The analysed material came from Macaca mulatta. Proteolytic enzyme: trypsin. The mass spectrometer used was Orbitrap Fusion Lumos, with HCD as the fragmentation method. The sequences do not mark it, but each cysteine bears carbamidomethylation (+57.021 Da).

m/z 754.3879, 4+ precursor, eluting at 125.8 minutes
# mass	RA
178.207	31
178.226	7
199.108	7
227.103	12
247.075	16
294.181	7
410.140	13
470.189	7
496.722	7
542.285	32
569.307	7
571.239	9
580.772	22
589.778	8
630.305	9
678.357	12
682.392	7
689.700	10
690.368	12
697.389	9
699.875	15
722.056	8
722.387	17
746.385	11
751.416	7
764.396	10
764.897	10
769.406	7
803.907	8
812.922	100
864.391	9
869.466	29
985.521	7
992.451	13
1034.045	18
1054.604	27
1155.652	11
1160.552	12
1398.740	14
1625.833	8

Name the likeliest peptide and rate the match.
MDYPKQTQVSVLPEGGETPLFKQFFK
Confidence in the match: confident

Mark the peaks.
internal TP (199.108); internal PE (227.103); b2 (247.075); y2 (294.181); b3 (410.140); internal PEGGE (470.189); b8²⁺ (496.722); y14³⁺ (542.285); y4 (569.307); internal PEGGET (571.239); b10-H2O²⁺ (580.772); b10²⁺ (589.778); b11-H2O²⁺ (630.305); internal PKQTQV (682.392); y12²⁺ (699.875); y13²⁺ (764.396); y13²⁺ M+1 (764.897); y14-H2O²⁺ (803.907); y14²⁺ (812.922); b7 (864.391); y15²⁺ (869.466); b8 (992.451); y8 (1054.604); y9 (1155.652); b10-H2O (1160.552); y12 (1398.740)

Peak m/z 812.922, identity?
The peak at m/z 812.922 is assigned to y14²⁺, which represents the last 14 residues (PEGGETPLFKQFFK), charge 2+.

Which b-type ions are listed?
b2, b3, b7, b8 and b10.